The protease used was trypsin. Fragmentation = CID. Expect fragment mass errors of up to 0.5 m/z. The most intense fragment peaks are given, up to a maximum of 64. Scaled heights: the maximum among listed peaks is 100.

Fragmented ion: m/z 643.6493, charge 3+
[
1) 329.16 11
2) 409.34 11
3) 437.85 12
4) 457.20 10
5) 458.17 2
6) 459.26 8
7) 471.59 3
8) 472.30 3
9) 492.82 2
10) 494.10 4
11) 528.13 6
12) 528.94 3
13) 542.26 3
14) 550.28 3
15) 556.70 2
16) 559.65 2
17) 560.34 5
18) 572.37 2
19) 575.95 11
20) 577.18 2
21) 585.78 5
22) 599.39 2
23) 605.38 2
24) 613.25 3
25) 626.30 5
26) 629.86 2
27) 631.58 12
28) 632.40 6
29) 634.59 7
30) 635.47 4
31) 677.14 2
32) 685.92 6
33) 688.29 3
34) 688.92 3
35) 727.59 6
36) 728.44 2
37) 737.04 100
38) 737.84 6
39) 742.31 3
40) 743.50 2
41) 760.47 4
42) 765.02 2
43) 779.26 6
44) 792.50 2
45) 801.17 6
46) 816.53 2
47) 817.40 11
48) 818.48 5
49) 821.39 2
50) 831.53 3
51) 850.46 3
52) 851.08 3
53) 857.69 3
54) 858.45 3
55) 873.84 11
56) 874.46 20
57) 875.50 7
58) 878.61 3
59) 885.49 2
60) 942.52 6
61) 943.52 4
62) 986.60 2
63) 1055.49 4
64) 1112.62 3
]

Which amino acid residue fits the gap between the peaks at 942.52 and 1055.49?
The observed gap, 112.97, agrees with the residue mass of leucine or isoleucine (L/I), 113.08.

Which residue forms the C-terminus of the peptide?
Arginine [R].

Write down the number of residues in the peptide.
Number of residues: 17.

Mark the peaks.
605.38 = y5 | 817.40 = y7 +PD | 409.34 = y7 2+ | 874.46 = y8 +G | 437.85 = y8 2+ | 575.95 = y10 2+ +YL | 737.04 = y13 2+ +PPQ | 850.46 = y15 2+ +VQ | 329.16 = b3 +NDV | 457.20 = b4 +Q | 942.52 = b8 | 1055.49 = b9 +L | 1112.62 = b10 +G | 631.58 = y11-NH3 2+ | 458.17 = b4 13C | 818.48 = y7 13C | 875.50 = y8 13C | 943.52 = b8 13C

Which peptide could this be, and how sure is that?
#1 NDVQPPQYLGPDSTIER	99%

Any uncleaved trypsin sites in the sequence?
There are none.

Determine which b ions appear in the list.
b3, b4, b8, b9 and b10.